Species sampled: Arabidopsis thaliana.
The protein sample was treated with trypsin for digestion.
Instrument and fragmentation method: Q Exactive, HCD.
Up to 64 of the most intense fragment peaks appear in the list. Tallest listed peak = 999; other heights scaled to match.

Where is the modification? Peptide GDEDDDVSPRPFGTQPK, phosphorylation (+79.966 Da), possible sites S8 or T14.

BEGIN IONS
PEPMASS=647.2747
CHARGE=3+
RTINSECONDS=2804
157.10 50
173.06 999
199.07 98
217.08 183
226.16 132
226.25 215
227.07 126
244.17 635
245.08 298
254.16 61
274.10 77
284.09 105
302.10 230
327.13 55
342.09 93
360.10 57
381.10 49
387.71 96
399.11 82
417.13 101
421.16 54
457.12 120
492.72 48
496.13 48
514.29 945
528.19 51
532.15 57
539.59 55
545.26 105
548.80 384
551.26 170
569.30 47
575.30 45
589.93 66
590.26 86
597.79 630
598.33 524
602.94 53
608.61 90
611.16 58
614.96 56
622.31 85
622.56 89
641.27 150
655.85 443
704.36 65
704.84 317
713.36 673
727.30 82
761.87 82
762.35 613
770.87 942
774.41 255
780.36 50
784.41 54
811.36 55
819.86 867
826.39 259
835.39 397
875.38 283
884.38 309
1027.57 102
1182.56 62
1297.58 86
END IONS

site: S8 | peptide: GDEDDDVS[Phospho]PRPFGTQPK. There is a fit between y9 2+ at 514.29, y7 at 774.41 and y9 at 1027.57 and S8, and none between y9 2+ at 514.29, y7 at 774.41 and y9 at 1027.57 and T14.

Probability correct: 99%
Labelled peaks: 173.06 -> b2; 217.08 -> internal DE-CO; 226.16 -> y2-H2O; 227.07 -> internal DE-H2O; 244.17 -> y2; 245.08 -> internal DE; 254.16 -> internal PR; 274.10 -> a3; 284.09 -> b3-H2O; 302.10 -> b3; 342.09 -> internal DED-H2O; 360.10 -> internal DED; 387.71 -> y7 2+; 399.11 -> b4-H2O; 417.13 -> b4; 421.16 -> internal S[Phospho]PR; 514.29 -> y9 2+; 532.15 -> b5; 548.80 -> y10-H3PO4 2+; 589.93 -> y15 3+; 590.26 -> y15 3+ iso1; 597.79 -> y10 2+; 598.33 -> y11-H3PO4 2+; 641.27 -> p-H2O 3+; 655.85 -> y12-H3PO4 2+; 704.84 -> y12 2+; 713.36 -> y13-H3PO4 2+; 762.35 -> y13 2+; 770.87 -> y14-H3PO4 2+; 774.41 -> y7; 811.36 -> y14-NH3 2+; 819.86 -> y14 2+; 835.39 -> y15-H3PO4 2+; 875.38 -> y15-H2O 2+; 884.38 -> y15 2+; 1027.57 -> y9